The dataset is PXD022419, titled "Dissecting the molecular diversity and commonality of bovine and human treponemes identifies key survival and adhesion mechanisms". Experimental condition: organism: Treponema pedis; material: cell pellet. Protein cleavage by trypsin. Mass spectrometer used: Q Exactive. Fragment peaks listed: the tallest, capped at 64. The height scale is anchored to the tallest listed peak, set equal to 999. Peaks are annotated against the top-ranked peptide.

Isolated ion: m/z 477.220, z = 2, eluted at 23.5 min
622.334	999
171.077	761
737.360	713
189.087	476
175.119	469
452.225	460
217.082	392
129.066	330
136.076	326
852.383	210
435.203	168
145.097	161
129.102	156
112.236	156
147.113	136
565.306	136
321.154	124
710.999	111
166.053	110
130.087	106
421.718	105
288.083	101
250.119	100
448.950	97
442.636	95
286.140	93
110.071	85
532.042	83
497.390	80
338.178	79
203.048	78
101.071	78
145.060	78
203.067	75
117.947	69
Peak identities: 175.119 = y1 +R, 338.178 = y2 +Y, 452.225 = y3 +N, 565.306 = y4 +I, 622.334 = y5 +G, 737.360 = y6 +D, 852.383 = y7 +D, 217.082 = b2 +TD, 321.154 = y2-NH3, 435.203 = y3-NH3, 189.087 = a2, 286.140 = DGI internal, 288.083 = DDG internal, 136.076 = imm(Y)
Sequences that fit: {"TDDGINYR": "very high"}
Mods: none; Molecular formula: C39H60N12O16; Protein: Uncharacterized protein (TPE_0668, S6A840); Measured neutral mass: 952.425 Da